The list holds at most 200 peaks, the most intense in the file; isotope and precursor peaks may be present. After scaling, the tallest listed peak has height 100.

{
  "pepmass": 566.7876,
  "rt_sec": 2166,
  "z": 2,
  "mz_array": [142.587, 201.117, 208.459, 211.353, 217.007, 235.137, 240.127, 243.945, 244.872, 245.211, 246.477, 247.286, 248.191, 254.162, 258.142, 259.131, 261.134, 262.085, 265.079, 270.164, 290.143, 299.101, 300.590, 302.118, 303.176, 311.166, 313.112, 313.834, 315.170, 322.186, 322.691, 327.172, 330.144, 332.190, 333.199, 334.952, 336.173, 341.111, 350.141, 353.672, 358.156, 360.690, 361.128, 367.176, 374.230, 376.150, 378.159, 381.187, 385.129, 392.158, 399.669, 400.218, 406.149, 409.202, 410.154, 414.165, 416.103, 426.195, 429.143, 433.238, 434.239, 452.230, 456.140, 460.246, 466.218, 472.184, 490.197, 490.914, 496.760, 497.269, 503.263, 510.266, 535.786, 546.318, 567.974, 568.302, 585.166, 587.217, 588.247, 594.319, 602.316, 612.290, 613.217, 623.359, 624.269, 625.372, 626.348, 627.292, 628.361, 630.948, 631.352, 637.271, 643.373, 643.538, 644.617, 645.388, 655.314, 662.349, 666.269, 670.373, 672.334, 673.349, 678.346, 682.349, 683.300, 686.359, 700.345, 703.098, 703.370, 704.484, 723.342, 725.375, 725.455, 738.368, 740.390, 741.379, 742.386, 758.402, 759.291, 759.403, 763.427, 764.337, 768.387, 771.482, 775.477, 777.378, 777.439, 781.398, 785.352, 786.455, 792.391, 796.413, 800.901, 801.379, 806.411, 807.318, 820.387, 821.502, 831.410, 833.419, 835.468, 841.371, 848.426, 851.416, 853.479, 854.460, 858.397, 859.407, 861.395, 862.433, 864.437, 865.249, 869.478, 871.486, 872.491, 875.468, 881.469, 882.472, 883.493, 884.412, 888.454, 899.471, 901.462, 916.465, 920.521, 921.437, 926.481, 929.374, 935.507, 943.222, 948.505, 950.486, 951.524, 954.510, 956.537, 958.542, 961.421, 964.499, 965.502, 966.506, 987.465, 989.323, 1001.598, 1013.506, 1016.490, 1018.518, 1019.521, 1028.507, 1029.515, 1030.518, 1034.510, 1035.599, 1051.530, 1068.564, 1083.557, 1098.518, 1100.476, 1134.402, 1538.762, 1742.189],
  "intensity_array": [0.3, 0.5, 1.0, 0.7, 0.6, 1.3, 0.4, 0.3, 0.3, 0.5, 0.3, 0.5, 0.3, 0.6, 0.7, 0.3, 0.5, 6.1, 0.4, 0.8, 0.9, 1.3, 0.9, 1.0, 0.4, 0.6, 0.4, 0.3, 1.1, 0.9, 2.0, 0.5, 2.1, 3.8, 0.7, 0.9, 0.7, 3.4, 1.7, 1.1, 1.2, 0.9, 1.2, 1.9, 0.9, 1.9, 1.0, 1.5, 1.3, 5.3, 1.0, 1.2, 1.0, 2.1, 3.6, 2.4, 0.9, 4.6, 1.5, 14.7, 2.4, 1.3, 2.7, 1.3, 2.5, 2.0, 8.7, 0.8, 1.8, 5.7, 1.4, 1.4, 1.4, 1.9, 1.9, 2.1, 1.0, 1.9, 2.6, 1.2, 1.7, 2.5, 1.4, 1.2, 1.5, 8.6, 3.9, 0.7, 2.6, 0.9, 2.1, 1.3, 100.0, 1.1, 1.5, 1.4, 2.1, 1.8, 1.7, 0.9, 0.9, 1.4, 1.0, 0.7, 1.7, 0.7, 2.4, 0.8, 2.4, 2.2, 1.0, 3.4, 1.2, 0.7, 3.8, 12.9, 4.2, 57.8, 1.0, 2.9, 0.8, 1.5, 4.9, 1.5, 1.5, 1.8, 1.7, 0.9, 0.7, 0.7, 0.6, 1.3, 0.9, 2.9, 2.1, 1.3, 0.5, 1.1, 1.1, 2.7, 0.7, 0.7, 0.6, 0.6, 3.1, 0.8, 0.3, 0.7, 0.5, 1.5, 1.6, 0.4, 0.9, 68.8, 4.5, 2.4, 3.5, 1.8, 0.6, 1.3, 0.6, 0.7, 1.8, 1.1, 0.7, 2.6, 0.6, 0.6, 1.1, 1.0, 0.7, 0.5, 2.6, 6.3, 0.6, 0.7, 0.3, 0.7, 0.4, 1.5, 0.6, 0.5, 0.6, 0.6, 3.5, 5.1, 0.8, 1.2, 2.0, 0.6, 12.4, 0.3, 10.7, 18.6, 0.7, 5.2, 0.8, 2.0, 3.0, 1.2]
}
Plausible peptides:
1. NM[Oxidation]LDPITGQK (0.99)
Modified residues: oxidation on M2
Monoisotopic mass: 1131.5594 Da
Cleavages seen: 8 of 9
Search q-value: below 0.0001
Neutral mass: 1131.561 Da
Explained peaks: y3 at 332.190 | y4 at 433.238 | y5 at 546.318 | y6 at 643.373 | y6++ at 322.186 | y7 at 758.402 | y8 at 871.486 | y9 at 1018.518 | b2 at 262.085 | b4 at 490.197 | b7 at 801.379 | b8 at 858.397 | y2-NH3 at 258.142 | y3-NH3 at 315.170 | y6-H2O at 625.372 | y6-NH3 at 626.348 | y7-H2O at 740.390 | y7-NH3 at 741.379 | y8-H2O at 853.479 | y8-NH3 at 854.460 | b4-CH4SO at 426.195 | b4-H2O at 472.184 | b6-NH3 at 683.300 | b8-NH3 at 841.371 | int(M[Oxidation]LD) at 376.150 | int(ITGQ) at 400.218 | int(PITGQ) at 497.269 | y4 M+1 at 434.239 | y7-NH3 M+1 at 742.386 | y7 M+1 at 759.403 | y8 M+1 at 872.491 | y9 M+1 at 1019.521

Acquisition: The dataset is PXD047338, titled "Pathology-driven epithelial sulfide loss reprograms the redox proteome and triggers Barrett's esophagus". Species of origin: Homo sapiens. Recorded for this sample: material: esophageal biopsy. Protein digestion was performed with trypsin. Which instrument? timsTOF Pro 2.